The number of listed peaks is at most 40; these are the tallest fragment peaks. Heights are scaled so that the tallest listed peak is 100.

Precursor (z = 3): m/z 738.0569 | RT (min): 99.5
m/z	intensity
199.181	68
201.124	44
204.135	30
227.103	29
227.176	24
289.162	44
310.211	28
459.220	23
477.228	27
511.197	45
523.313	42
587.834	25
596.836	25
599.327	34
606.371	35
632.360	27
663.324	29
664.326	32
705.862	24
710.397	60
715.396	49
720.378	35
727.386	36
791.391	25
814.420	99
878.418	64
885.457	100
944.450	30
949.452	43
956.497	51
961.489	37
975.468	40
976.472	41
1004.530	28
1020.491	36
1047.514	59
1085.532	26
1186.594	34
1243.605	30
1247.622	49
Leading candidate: KAGLVHVSLGTEAASQM(ox)NLNR
Posterior probability: 90%
Molecular formula: C92H158N30O31S; Explained intensity: 48%; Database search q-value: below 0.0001; Protein's organism: Chlorobaculum tepidum; Measured neutral mass: 2211.149 Da
Assigned peaks: {"289.162": "y2", "523.313": "b11-H2O²⁺", "587.834": "b12-H2O²⁺", "596.836": "b12²⁺", "599.327": "y5-CH4SO", "606.371": "b6", "632.360": "b13²⁺", "663.324": "y5", "727.386": "y6-CH4SO", "791.391": "y6", "814.420": "y7-CH4SO", "878.418": "y7", "885.457": "y8-CH4SO", "949.452": "y8", "956.497": "y9-CH4SO", "1020.491": "y9", "1085.532": "y10-CH4SO", "1243.605": "y12-CH4SO"}

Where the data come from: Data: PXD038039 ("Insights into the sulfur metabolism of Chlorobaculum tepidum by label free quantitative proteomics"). Organism of origin: Chlorobaculum tepidum TLS. Recorded for this sample: material: whole cell lysate; time: 20 hours post incubation. Cleavage enzyme: trypsin. Fragmentation used: HCD.